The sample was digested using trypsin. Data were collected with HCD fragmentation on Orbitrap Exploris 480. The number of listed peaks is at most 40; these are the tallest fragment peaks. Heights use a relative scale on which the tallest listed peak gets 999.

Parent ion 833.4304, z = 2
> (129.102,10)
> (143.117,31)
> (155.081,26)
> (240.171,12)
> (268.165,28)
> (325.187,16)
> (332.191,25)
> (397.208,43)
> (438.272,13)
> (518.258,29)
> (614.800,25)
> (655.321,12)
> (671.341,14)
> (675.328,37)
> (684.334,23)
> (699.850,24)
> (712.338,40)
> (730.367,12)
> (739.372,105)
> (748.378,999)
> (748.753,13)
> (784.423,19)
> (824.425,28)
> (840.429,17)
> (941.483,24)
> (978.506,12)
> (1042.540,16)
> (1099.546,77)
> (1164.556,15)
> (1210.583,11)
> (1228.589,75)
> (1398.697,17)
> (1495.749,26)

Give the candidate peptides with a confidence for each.
GIPGIEGTTKGHGEGGAK (confidence 0.99)

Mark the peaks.
y1-H2O (129.102); a2 (143.117); int. PG (155.081); a3 (240.171); b3 (268.165); b4 (325.187); y4 (332.191); int. PGIE (397.208); b5 (438.272); y6 (518.258); y13 2+ (614.800); y7 (655.321); y14 2+ (671.341); y15 2+ (699.850); y8 (712.338); y16-H2O 2+ (739.372); y16 2+ (748.378); p-H2O 2+ (824.425); y9 (840.429); y10 (941.483); y11 (1042.540); y12 (1099.546); y13-H2O (1210.583); y13 (1228.589); y15 (1398.697); y16 (1495.749)